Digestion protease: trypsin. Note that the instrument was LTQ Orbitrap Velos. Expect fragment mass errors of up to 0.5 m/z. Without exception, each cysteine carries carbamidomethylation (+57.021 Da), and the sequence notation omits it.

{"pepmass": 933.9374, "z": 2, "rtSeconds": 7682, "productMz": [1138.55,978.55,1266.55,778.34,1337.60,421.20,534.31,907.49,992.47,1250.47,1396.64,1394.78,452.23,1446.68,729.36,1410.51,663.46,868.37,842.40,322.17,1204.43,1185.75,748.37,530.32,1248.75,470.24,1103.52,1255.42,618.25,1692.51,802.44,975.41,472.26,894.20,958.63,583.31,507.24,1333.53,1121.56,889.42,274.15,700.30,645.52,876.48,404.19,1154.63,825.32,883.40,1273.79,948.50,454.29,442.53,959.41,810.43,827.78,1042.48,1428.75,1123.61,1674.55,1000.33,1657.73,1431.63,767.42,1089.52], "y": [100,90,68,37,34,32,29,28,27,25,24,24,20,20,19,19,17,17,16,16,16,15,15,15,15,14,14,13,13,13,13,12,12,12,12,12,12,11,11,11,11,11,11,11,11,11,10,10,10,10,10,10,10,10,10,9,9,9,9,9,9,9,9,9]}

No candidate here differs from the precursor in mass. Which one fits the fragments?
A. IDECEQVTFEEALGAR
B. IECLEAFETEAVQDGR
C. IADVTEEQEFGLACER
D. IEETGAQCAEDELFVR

Candidate D.

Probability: 99%
Interpreted peaks: 274.15: y2; 404.19: y3-NH3; 421.20: y3; 530.32: b5; 534.31: y4; 583.31: b6-H2O; 663.46: y5; 729.36: b7; 748.37: y13²⁺; 778.34: y6; 889.42: b8; 907.49: y7; 978.55: y8; 1089.52: b10; 1121.56: y9-NH3; 1138.55: y9; 1204.43: b11; 1266.55: y10; 1333.53: b12; 1337.60: y11; 1394.78: y12; 1428.75: b13-H2O; 1446.68: b13